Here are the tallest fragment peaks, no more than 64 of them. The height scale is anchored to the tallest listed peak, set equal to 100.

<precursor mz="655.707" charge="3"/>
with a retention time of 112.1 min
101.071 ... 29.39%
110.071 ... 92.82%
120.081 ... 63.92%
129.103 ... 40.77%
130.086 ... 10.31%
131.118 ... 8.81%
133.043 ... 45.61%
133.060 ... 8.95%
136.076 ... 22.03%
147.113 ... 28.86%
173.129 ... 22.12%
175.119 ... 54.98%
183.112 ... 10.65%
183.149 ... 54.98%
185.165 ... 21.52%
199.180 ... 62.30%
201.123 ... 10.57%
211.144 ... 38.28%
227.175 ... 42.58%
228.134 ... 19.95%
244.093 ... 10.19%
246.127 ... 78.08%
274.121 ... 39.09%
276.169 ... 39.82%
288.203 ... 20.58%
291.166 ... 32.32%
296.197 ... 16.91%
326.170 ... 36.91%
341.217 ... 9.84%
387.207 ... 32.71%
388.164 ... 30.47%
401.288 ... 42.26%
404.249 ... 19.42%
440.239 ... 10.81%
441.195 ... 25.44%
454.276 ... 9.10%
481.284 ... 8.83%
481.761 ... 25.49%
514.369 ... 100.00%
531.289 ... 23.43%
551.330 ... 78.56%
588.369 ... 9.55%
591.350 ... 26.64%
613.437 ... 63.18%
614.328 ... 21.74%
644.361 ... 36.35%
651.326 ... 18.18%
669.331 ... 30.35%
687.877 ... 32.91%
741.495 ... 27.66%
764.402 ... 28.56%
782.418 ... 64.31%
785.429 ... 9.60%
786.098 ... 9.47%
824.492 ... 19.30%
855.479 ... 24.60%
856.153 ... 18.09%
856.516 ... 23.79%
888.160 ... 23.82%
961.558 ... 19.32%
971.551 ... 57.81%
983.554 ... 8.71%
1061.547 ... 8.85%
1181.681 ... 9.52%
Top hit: HQVLLSPTQHHVALIGSK
Probability correct: 0.90
Mods: none; Formula: C88H145N27O24; Calculated mass: 1964.0956 Da; Intensity explained: 19%; Backbone bonds with an ion: 8 of 17
Explained peaks: 147.11 is y1; 291.17 is y3; 404.25 is y4; 588.37 is y6; 824.49 is y8; 961.56 is y9; 481.28 is y9 2+; 644.36 is y12 2+; 687.88 is y13 2+; 129.10 is y1-H2O; 130.09 is y1-NH3; 101.07 is immonium Q; 110.07 is immonium H

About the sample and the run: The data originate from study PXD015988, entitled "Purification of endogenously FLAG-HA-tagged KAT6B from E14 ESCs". This sample is of Mus musculus origin. Proteins were cut into peptides with trypsin. Instrument used: Orbitrap Fusion Lumos. Fragmentation used: HCD.